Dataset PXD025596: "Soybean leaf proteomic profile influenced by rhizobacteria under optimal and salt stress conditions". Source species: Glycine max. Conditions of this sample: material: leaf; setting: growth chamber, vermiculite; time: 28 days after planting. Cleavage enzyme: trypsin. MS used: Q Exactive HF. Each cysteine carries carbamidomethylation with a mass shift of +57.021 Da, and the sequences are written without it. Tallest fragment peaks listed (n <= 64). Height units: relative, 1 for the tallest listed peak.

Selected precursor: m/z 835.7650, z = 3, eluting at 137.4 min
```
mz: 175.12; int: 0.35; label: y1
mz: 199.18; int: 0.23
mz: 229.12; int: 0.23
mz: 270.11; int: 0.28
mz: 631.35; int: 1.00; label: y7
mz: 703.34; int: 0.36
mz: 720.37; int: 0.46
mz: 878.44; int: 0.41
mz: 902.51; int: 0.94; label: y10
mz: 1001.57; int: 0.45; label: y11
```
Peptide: APSFPFTPGM(ox)EAVGVVTAVGAGLTGR, tentative, 60%
Precursor neutral mass: 2504.273 Da